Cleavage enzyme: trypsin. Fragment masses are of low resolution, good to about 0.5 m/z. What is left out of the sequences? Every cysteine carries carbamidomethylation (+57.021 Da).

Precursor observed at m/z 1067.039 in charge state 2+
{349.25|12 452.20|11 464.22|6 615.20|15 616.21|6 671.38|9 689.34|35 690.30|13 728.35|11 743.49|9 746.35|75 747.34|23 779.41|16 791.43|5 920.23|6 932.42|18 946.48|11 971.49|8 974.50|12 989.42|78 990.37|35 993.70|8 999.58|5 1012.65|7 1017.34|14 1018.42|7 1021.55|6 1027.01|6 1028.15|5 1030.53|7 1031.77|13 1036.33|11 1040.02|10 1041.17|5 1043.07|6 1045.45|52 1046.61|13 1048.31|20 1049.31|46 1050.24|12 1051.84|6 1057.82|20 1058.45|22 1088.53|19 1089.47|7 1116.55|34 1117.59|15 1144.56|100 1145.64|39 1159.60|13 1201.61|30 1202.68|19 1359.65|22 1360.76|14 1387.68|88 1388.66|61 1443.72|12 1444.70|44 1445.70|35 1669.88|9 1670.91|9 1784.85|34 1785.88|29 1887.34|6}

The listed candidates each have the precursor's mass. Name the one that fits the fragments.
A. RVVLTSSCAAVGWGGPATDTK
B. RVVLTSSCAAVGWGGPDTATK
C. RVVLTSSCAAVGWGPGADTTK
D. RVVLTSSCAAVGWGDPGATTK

C - RVVLTSSCAAVGWGPGADTTK.

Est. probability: 99%
Assignments: 349.25 (y3), 464.22 (y4), 671.38 (y7-H2O), 689.34 (y7), 690.30 (y7 M+1), 728.35 (y8-H2O), 743.49 (b7), 746.35 (y8), 747.34 (y8 M+1), 932.42 (y9), 946.48 (a9), 971.49 (y10-H2O), 974.50 (b9), 989.42 (y10), 990.37 (y10 M+1), 1045.45 (b10), 1046.61 (b10 M+1), 1057.82 (p-H2O^2), 1088.53 (y11), 1089.47 (y11 M+1), 1144.56 (b11), 1145.64 (b11 M+1), 1159.60 (y12), 1201.61 (b12), 1202.68 (b12 M+1), 1359.65 (a13), 1387.68 (b13), 1388.66 (b13 M+1), 1444.70 (b14), 1445.70 (b14 M+1), 1669.88 (b17), 1670.91 (b17 M+1), 1784.85 (b18), 1785.88 (b18 M+1)